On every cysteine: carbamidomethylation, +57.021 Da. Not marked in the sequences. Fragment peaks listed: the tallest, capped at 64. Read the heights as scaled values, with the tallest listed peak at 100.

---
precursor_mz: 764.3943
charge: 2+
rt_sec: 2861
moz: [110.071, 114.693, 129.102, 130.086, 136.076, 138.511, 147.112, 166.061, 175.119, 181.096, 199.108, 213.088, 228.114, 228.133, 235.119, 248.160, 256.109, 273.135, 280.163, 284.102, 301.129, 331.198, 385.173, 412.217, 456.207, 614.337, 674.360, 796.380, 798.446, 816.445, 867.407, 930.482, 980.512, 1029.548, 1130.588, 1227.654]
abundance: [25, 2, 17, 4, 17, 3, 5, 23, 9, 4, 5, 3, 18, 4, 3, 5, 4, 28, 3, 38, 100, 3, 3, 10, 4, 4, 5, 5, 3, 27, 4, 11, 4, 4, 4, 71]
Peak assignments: 147.112: y1, 248.160: y2, 816.445: y8, 930.482: y9, 1029.548: y10, 1227.654: y12, 614.337: y12^2, 301.129: b2, 129.102: y1-H2O, 130.086: y1-NH3, 273.135: a2, 181.096: internal PT-H2O, 199.108: internal PT, 235.119: internal HP, 385.173: internal PTAD, 412.217: internal PTVN, 456.207: internal PTADA, 110.071: Imm-H, 136.076: Imm-Y
ID: YHPTVNPTADAITK, 0.99
PTMs: none; Molecular formula: C68H106N18O22; Intensity explained: 72%; Bond coverage: 6 of 13; From protein: J domain-containing protein (MEDL_1319, A0A8S3PPS7); Location: 79-92

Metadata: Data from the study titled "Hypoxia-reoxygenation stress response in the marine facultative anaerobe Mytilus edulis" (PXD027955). Species sampled: Mytilus edulis. Experimental condition: material: digestive gland mitochondria; extract: phosphoprotein enrichment; treatment: hypoxia-reoxygenation (10 min anoxia, 15 min reoxygenation). The proteins had been digested by trypsin. The mass spectrometer used for acquisition was Q Exactive.